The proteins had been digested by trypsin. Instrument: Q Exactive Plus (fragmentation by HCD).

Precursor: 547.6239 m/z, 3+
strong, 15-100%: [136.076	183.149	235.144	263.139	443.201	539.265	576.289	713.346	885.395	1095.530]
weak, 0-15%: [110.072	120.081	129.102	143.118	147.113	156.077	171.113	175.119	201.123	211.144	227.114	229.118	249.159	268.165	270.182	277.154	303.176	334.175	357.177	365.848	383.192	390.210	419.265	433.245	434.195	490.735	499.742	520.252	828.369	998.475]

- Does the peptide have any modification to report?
  Yes, list deamidation on N9.

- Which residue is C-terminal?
  Arginine (R)

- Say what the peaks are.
  110.072	immonium H
136.076	immonium Y
143.118	int(LG-CO)
171.113	int(LG)
175.119	y1
183.149	int(LP-CO)
211.144	int(LP)
235.144	a2
249.159	int(YL-CO)
263.139	b2
268.165	int(GLP)
277.154	int(YL)
303.176	y3
334.175	int(YLG)
357.177	y6^2+
383.192	int(PLGN[+0.9840])
390.210	y4
433.245	b4
434.195	y8-H2O^2+
443.201	y8^2+
490.735	y9-H2O^2+
499.742	y9^2+
520.252	int(PLGN[+0.9840]H)
539.265	y10-H2O^2+
576.289	y5
713.346	y6
828.369	y7
885.395	y8
998.475	y9
1095.530	y10

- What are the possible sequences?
  VYLGLPLGN[+0.9840]HWSGAR [high, 99%]

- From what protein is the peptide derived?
  Extracellular matrix organizing protein FRAS1 (FRAS1, Q86XX4), residues 3004 to 3018.